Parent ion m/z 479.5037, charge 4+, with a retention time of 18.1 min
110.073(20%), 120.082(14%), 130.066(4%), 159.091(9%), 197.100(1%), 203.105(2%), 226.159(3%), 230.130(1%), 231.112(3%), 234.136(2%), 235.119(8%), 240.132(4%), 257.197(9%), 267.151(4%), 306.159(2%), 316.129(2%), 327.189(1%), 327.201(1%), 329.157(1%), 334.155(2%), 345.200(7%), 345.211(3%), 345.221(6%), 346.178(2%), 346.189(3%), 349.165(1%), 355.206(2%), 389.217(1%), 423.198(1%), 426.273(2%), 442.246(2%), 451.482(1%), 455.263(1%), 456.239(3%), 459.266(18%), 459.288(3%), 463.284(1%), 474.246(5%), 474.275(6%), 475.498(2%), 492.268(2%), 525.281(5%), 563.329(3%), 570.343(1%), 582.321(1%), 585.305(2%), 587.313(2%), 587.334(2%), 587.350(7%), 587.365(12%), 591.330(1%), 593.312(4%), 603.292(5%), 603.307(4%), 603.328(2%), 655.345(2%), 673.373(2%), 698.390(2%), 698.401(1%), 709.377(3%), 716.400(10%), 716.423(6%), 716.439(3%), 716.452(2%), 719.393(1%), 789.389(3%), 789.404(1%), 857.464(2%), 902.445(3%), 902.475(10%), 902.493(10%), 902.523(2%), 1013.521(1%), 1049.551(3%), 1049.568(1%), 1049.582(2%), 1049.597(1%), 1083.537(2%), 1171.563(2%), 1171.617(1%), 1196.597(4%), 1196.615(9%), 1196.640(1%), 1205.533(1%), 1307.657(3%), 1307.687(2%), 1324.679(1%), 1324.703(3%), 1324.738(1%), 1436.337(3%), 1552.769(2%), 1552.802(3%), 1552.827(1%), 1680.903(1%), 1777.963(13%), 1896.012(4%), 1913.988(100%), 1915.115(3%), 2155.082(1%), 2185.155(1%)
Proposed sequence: HPKEVQFFWEKNGRL
Estimated confidence: 0.99
Lower-ranked matches: none
Calculated mass: 1913.9901 Da
Precursor mass error: -2.3 ppm
Matched intensity: 40%
Cleavages seen: 12 of 14
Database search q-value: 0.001
Taxon: Homo sapiens
Precursor neutral mass: 1913.986 Da
Residues whose order the peaks leave open: G13-L15
Peaks accounted for: y3 at 345.221 | y4 at 459.266 | y4++ at 230.130 | y5 at 587.365 | y6 at 716.400 | y7 at 902.493 | y8 at 1049.551 | y8++ at 525.281 | y9 at 1196.615 | y10 at 1324.679 | y10+++ at 442.246 | y12 at 1552.802 | y13 at 1680.903 | y14 at 1777.963 | y14+++ at 593.312 | b2 at 235.119 | b4 at 492.268 | b5 at 591.330 | b6 at 719.393 | b8 at 1013.521 | y5-NH3 at 570.343 | y6-H2O at 698.390 | y10-NH3 at 1307.657 | b3-H2O at 345.200 | b3-NH3 at 346.189 | b4-H2O at 474.246 | b12-H2O at 1552.769 | a5 at 563.329 | int(QFF) at 423.198 | int(PKEVQ) at 582.321 | imm H at 110.073 | imm F at 120.082 | imm W at 159.091

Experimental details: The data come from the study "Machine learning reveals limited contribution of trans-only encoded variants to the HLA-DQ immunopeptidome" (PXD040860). The biological material was derived from Homo sapiens. Conditions of this sample: run type: fraction series; strain: IHW09100; material: HLA-homozygous B lymphoblastoid cells; medium: RPMI with 15% fetal bovine serum and sodium pyruvate; extract: HLA-DQ-bound peptides (SPVL3 antibody affinity eluate); fraction: RP-HPLC fraction 22. Protease digestion: not performed. MS used: TripleTOF 5600.